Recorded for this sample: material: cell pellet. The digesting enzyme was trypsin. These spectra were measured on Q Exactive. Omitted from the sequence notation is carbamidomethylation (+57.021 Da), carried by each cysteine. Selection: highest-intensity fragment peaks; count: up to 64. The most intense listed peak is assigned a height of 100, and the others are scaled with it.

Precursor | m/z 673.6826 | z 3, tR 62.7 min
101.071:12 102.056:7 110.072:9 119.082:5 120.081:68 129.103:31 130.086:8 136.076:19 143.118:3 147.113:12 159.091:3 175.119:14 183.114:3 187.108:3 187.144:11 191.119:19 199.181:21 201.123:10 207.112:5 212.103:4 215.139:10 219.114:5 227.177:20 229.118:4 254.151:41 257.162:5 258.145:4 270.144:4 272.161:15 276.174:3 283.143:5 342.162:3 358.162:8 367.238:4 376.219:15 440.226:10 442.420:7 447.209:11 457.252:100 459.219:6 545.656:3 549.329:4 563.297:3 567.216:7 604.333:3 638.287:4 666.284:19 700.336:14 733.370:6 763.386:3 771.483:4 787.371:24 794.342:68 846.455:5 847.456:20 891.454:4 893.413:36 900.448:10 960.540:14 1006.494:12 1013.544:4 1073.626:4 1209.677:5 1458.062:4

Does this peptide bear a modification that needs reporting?
Yep: deamidation on N1.

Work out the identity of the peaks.
  175.119 y1
  457.252 y4
  700.336 y7
  787.371 y8
  900.448 y9
  1013.544 y10
  567.216 b6
  666.284 b7
  794.342 b8
  893.413 b9
  447.209 b9(2+)
  1006.494 b10
  440.226 y4-NH3
  342.162 y7-NH3(2+)
  846.455 y17-H2O(2+)
  638.287 a7
  183.114 int. LS-H2O
  199.181 int. LL-CO
  201.123 int. LS
  212.103 int. PN
  227.177 int. LL
  258.145 int. LSG
  283.143 int. PNA
  101.071 immonium Q
  110.072 immonium H

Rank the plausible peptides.
N(+0.98)GHADAVQVLLLSGADPNAR
Estimated confidence: 95%

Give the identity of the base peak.
The peak at m/z 457.252 is y4: the last 4 residues (PNAR), charge 1+.

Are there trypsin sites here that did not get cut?
No missed sites.

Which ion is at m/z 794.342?
m/z 794.342 is due to b8, that is, the first 8 residues (NGHADAVQ), charge 1+.